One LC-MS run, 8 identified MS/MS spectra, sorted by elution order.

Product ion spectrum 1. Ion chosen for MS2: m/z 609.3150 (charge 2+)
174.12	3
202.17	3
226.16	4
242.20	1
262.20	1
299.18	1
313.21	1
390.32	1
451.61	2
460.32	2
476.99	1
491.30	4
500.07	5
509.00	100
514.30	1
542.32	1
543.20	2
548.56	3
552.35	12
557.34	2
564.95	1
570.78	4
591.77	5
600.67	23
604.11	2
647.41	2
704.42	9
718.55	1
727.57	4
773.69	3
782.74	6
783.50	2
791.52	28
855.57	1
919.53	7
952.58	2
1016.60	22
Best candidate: NSPQSGGSLKSR (99%)
PTMs: none; Formula: C48H84N18O19; Error: -0.5 ppm; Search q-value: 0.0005; Protein's organism: Pogona vitticeps
Identified fragments: y2 = 262.20; y3 = 390.32; y6 = 647.41; y7 = 704.42; y8 = 791.52; y9 = 919.53; y10 = 1016.60; y10^2 = 509.00; y11^2 = 552.35; b2 = 202.17; b3 = 299.18; b5 = 514.30; a2 = 174.12; prec-18^2 = 600.67

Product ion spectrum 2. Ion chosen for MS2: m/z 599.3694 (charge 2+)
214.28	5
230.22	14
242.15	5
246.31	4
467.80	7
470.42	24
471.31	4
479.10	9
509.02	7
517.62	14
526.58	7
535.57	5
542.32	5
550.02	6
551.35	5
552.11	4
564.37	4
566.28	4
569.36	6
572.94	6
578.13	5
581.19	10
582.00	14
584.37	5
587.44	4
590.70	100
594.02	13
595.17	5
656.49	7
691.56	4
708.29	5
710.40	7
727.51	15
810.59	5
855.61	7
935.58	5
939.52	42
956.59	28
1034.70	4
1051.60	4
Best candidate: QLTKANAPKVK (99%)
PTMs: none; Formula: C53H96N16O15; Error: +0.1 ppm; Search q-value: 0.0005; Protein's organism: Pogona vitticeps
Identified fragments: y2 = 246.31; y8 = 855.61; y9 = 956.59; y9^2 = 479.10; y10^2 = 535.57; b2 = 242.15; b10 = 1051.60; y9-17 = 939.52; b9-17 = 935.58; b10-17 = 1034.70; b10-18^2 = 517.62; a2 = 214.28; y7 or b7 = 727.51; prec-18^2 = 590.70

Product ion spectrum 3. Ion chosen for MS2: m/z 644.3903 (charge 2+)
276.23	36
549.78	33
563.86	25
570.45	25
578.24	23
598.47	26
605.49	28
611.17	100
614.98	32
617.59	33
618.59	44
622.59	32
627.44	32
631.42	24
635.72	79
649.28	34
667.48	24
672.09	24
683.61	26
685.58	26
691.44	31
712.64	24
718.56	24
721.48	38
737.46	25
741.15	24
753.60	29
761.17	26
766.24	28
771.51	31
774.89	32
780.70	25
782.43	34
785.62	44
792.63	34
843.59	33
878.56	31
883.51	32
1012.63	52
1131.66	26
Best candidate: RSIVVKTVETR (90%)
PTMs: none; Formula: C55H102N18O17; Error: -0.8 ppm; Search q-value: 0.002; Protein's organism: Pogona vitticeps
Identified fragments: y2 = 276.23; y5 = 605.49; y10 = 1131.66; b6 = 683.61; b8 = 883.51; b9 = 1012.63; prec-18^2 = 635.72

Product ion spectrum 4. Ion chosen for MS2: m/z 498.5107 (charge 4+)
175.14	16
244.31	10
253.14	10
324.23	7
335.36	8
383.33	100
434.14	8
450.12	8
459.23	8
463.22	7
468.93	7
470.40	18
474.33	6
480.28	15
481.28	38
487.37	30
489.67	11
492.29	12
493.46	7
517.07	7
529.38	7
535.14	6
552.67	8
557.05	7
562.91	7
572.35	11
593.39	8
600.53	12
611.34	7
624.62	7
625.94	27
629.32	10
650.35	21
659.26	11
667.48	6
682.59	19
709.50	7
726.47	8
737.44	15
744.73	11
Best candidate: GSEMVAVKTQTGSDIPSKR (90%)
PTMs: none; Formula: C82H143N25O30S; Error: -0.8 ppm; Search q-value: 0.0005; Protein's organism: Pogona vitticeps
Identified fragments: y1 = 175.14; y4 = 487.37; y4^2 = 244.31; y5 = 600.53; y12^2 = 659.26; y14^2 = 744.73; y4-17 = 470.40

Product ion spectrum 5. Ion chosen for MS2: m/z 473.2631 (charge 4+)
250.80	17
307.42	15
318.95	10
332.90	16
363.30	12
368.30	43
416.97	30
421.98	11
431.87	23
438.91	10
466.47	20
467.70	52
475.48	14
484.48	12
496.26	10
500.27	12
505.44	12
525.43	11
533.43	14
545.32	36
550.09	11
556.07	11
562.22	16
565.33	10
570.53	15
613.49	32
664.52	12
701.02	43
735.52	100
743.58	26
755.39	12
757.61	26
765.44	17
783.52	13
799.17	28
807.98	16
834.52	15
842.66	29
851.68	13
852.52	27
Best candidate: TGHRIVAPPGGRSNITSLG (90%)
PTMs: none; Formula: C80H136N28O25; Error: +0.1 ppm; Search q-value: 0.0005; Protein's organism: Pogona vitticeps
Identified fragments: y13^2 = 613.49; b5 = 565.33; b6 = 664.52; b6^2 = 332.90; b7 = 735.52; b7^2 = 368.30; b8^2 = 416.97; b14^2 = 701.02; b14^3 = 467.70; b15^2 = 757.61; b16^2 = 807.98; b17^2 = 851.68; b16-18^2 = 799.17; b17-18^2 = 842.66

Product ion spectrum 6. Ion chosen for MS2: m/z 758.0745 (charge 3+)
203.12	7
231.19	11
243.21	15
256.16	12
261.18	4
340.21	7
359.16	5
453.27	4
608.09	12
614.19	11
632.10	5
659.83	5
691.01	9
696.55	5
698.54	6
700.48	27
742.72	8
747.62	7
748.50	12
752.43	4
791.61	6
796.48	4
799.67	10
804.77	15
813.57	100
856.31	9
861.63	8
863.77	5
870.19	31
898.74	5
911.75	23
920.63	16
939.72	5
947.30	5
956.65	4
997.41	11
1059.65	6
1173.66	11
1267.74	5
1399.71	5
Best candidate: MVQSKKDIENPEIIITATEL (90%)
PTMs: none; Formula: C99H170N24O34S; Error: -0.7 ppm; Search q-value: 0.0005; Protein's organism: Pogona vitticeps
Identified fragments: y2 = 261.18; b2 = 231.19; b3 = 359.16; b9 = 1059.65; b10 = 1173.66; b12 = 1399.71; b12^2 = 700.48; b14^2 = 813.57; b15^2 = 870.19; b16^2 = 920.63; b16^3 = 614.19; y2-18 = 243.21; b14-18^2 = 804.77; b16-18^2 = 911.75; b17-18^2 = 947.30; a2 = 203.12; prec-18^3 = 752.43

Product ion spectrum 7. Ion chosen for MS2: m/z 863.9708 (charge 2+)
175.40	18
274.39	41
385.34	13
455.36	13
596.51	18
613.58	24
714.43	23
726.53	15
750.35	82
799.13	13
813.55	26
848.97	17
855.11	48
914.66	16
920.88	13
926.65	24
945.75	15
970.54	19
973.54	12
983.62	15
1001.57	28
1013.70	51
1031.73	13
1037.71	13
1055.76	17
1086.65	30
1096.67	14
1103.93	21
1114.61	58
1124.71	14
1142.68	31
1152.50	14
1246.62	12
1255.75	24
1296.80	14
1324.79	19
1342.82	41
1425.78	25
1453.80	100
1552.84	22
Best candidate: [Acetyl]-ADRSLESLSLPLEVR (99%)
PTMs: acetylation on the N-terminus; Formula: C74H127N21O26; Error: +0.5 ppm; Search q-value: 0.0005; Protein's organism: Pogona vitticeps
Identified fragments: y2 = 274.39; y5 = 613.58; y6 = 726.53; y7 = 813.55; y8 = 926.65; y9 = 1013.70; y10 = 1142.68; y11 = 1255.75; y12 = 1342.82; y13^2 = 750.35; b6 = 714.43; b8 = 914.66; b9 = 1001.57; b10 = 1114.61; b12 = 1324.79; b13 = 1453.80; b14 = 1552.84; y5-17 = 596.51; y10-18 = 1124.71; b4-17 = 455.36; b9-18 = 983.62; b10-18 = 1096.67; a9 = 973.54; a10 = 1086.65; a12 = 1296.80; a13 = 1425.78; b3 or y3-18 = 385.34; prec-18^2 = 855.11

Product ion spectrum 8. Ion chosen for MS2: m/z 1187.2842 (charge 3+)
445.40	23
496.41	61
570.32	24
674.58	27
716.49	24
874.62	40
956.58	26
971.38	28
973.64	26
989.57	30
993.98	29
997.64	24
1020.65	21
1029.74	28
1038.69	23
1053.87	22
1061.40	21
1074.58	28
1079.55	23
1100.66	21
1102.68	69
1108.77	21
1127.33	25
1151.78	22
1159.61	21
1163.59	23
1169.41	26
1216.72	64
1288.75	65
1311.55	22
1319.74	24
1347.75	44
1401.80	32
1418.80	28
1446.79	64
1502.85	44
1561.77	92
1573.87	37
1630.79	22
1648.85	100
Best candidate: RLSNVSSTGSINMVDSPQLATLADEVSASLAKQGL (90%)
PTMs: none; Formula: C149H255N43O55S; Error: +3.0 ppm; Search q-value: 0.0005; Protein's organism: Pogona vitticeps
Identified fragments: y4 = 445.40; y7 = 716.49; y9 = 874.62; y10 = 973.64; y13 = 1288.75; y14 = 1401.80; y15 = 1502.85; y16 = 1573.87; b5 = 570.32; b10 = 989.57; b12 = 1216.72; b13 = 1347.75; b13^2 = 674.58; b14 = 1446.79; b15 = 1561.77; b16 = 1648.85; b19^2 = 993.98; b20^2 = 1029.74; b16-18 = 1630.79; b20-18^2 = 1020.65; a11 = 1074.58; a13 = 1319.74; a14 = 1418.80; y19^2 or y10-17 = 956.58; y11 or b11 = 1102.68

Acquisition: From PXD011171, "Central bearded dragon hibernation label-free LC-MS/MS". Organism(s): Pogona vitticeps. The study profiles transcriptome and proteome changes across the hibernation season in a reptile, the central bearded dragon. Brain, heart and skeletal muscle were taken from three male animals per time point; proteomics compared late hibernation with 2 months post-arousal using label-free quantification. Digestion protease: trypsin. Tandem mass spectra were obtained on Orbitrap Fusion Lumos. Expect fragment mass errors of up to 0.5 m/z.